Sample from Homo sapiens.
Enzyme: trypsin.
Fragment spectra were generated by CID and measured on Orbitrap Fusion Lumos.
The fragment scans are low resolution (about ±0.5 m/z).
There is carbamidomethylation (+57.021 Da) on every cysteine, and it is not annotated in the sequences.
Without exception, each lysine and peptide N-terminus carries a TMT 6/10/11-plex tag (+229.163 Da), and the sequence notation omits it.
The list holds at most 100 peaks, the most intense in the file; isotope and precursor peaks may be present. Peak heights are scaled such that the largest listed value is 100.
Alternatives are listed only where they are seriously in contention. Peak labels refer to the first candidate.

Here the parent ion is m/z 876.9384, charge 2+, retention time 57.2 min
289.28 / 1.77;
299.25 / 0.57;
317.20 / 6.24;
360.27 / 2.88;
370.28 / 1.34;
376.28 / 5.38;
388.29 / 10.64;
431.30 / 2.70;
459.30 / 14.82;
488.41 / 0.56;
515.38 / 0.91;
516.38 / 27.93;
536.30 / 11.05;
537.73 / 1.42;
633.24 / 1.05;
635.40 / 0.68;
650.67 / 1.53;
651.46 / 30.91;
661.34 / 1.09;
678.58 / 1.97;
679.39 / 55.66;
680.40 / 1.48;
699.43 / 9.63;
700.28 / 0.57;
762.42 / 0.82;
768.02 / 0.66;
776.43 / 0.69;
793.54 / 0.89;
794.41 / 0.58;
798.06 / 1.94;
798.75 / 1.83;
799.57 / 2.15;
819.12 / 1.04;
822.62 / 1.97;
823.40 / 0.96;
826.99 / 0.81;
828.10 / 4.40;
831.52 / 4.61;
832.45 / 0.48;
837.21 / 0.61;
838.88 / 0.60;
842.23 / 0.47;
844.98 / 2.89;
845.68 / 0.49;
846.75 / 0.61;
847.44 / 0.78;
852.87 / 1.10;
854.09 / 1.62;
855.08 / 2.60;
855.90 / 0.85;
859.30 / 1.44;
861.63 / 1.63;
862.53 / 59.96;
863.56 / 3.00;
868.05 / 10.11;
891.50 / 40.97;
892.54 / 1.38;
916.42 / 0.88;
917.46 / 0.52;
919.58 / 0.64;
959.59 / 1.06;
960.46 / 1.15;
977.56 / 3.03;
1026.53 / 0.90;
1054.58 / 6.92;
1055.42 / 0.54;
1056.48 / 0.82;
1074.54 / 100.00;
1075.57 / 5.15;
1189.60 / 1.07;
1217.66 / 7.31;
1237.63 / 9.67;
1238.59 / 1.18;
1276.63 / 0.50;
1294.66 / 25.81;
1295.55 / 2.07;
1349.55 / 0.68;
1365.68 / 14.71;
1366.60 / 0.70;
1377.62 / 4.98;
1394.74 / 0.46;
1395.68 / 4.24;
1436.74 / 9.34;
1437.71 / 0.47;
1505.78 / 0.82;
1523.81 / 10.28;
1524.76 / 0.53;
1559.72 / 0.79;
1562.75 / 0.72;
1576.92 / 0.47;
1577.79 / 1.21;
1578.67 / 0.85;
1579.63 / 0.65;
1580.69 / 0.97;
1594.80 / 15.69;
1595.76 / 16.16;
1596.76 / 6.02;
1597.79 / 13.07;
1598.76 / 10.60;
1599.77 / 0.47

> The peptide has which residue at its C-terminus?
Lysine, K.

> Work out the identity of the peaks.
376.28 is y1+ +K; 536.30 is y2+ +C; 699.43 is y3+ +Y; 862.53 is y4+ +Y; 977.56 is y5+ +D; 1074.54 is y6+ +P; 1237.63 is y7+ +Y; 1294.66 is y8+ +G; 1365.68 is y9+ +A; 1436.74 is y10+ +A; 317.20 is b1+ +S; 388.29 is b2+ +A; 459.30 is b3+ +A; 516.38 is b4+ +G; 679.39 is b5+ +Y; 891.50 is b7+ +PD; 1054.58 is b8+ +Y; 1217.66 is b9+ +Y; 1377.62 is b10+ +C; 360.27 is a2+; 431.30 is a3+; 651.46 is a5+; 868.05 is p-H2O++; 680.40 is b5+ iso1; 700.28 is y3+ iso1; 892.54 is b7+ iso1; 1055.42 is b8+ iso1; 1075.57 is y6+ iso1; 1238.59 is y7+ iso1; 1295.55 is y8+ iso1; 1366.60 is y9+ iso1; 1437.71 is y10+ iso1

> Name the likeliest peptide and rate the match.
1. SAAGYPDYYCK: high, 99%

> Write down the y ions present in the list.
y1, y2, y3, y4, y5, y6, y7, y8, y9 and y10.